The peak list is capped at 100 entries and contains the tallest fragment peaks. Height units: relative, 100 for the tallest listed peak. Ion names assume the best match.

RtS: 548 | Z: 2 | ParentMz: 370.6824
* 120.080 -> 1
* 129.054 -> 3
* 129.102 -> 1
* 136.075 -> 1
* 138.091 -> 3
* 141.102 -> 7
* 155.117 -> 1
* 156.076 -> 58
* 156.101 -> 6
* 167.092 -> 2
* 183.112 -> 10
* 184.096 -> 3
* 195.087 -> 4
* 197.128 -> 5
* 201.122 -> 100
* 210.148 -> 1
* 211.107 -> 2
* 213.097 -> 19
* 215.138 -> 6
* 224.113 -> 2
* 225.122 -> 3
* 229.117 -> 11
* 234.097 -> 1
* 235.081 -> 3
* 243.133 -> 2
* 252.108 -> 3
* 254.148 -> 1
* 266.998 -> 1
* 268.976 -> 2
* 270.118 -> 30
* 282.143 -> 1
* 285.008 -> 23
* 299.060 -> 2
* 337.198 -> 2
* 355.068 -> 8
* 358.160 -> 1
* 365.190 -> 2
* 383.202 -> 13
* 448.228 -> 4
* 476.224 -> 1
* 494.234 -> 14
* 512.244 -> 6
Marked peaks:
156.076 y1 +H
213.097 y2 +G
270.118 y3 +G
383.202 y4 +L
512.244 y5 +E
229.117 b2 +DL
358.160 b3 +E
195.087 y2-H2O
252.108 y3-H2O
365.190 y4-H2O
494.234 y5-H2O
211.107 b2-H2O
201.122 a2
215.138 internal-LE-CO
225.122 internal-LE-H2O
243.133 internal-LE
Candidate sequences:
1. DLELGGH - 0.98
Modifications: none
Chemical formula: C31H49N9O12
Monoisotopic mass: 739.3501 Da
Bond coverage: 5 of 6
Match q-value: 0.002
Measured neutral mass: 739.350 Da
Cleavage: one end was not made by the enzyme

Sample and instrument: The protease used was trypsin. How were the spectra acquired? On Q Exactive HF, using HCD.